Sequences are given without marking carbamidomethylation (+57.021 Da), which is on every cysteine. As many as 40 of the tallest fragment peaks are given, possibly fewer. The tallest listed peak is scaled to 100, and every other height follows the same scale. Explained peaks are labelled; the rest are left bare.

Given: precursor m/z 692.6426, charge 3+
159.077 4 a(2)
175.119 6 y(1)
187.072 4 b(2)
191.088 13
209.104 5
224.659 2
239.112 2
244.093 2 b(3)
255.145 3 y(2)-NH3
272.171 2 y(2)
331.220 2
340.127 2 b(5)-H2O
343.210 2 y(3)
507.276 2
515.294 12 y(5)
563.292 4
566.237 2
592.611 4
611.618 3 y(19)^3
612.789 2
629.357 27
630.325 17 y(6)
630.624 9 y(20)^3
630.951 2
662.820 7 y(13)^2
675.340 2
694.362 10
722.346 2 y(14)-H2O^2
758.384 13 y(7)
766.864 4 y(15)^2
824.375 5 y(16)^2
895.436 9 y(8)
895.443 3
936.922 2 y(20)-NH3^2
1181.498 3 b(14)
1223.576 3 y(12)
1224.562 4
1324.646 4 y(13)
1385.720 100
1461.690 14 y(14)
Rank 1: ADGGGADAHTGEAAHQDATAPR
Est. probability: 99%
Molecular formula: C82H126N30O34 | Monoisotopic mass: 2074.9053 Da | Precursor error: +0.3 ppm | Matched intensity: 41% | Backbone bonds with an ion: 14 of 21 | Stretches of unproven order: A1-D2, G4-A6, G11-A14, A18-T19

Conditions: This one is from Streptomyces rimosus subsp. rimosus. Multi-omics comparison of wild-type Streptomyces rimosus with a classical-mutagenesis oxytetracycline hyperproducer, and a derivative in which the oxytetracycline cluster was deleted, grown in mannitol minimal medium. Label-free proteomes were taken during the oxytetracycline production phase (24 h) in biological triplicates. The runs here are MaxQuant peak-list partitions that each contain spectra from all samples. Sample details: material: cells. For digestion, trypsin was used. Acquisition was done on Q Exactive HF. Fragment m/z values are singly charged equivalents where a charge could be assigned, and as recorded otherwise.